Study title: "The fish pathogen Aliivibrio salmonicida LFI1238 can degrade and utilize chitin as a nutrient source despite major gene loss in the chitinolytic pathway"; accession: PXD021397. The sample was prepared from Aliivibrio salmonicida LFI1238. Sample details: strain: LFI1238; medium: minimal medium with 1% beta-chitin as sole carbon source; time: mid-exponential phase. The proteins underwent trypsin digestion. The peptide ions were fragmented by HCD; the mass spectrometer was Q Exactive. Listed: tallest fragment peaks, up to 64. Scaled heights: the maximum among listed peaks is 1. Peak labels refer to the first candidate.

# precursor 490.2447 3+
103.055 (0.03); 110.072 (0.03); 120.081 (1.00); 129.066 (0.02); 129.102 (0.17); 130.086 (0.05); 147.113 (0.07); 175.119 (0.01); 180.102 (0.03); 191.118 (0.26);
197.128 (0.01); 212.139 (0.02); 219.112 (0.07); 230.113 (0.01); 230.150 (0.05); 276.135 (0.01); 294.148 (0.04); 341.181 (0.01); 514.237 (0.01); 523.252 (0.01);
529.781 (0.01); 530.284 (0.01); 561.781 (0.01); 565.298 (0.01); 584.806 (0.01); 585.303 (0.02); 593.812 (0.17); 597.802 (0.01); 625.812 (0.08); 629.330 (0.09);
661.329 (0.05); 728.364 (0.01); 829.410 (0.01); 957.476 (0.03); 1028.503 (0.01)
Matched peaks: y1 +K (147.113) | y2 +M(+15.99) (294.148) | y4 +TQ (523.252) | y9 2+ (561.781) | y11 2+ +GA (625.812) | y12 2+ +A (661.329) | b2 +FA (219.112) | b3 +G (276.135) | y1-H2O (129.102) | y1-NH3 (130.086) | y2-CH4SO (230.150) | y9-CH4SO 2+ (529.781) | y11-CH4SO 2+ (593.812) | y12-CH4SO 2+ (629.330) | a2 (191.118) | int AG (129.066) | int TQ (230.113) | imm. F (120.081)
Best match: FAGANDRLTTQM(+15.99)K (secure)
PTMs: oxidation on M12; Explained intensity: 88%; Backbone bonds with an ion: 7 of 12; Protein: Carbamoyl phosphate synthase large chain (carB, B6END0); Protein positions: 367-379; Taxon: Aliivibrio salmonicida; Observed mass: 1467.712 Da